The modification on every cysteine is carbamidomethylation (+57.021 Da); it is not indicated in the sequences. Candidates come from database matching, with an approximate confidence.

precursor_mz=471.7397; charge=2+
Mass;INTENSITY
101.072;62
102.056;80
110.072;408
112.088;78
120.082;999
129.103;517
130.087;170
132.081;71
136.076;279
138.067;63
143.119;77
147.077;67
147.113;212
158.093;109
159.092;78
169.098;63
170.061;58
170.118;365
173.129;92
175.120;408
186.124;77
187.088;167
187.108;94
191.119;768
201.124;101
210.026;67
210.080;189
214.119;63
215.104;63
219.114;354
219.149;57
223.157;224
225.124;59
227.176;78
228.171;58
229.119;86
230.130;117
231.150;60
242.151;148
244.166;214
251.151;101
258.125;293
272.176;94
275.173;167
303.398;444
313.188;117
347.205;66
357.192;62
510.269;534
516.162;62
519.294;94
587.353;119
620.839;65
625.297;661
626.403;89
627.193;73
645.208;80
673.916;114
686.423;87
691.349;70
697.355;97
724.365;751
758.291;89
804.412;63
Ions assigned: y1 = 175.120, y3 = 347.205, y4 = 510.269, y5 = 625.297, y6 = 724.365, b2 = 219.114, y1-NH3 = 158.093, a2 = 191.119, internal VD-CO = 187.108, internal VD = 215.104, R-NH3 immonium = 112.088, F immonium = 120.082, Y immonium = 136.076
Top candidate: AFVDYTAR - confident
Formula: C43H63N11O13; Theoretical neutral mass: 941.4607 Da; Intensity explained: 44%; Bond coverage: 5 of 7; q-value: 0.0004; Order not shown by the fragments: A1-F2, T6-A7

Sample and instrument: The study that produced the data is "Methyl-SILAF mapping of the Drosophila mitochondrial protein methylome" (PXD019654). Sample from Drosophila melanogaster. Peptides were generated by digestion with trypsin. Fragment ions were generated by HCD.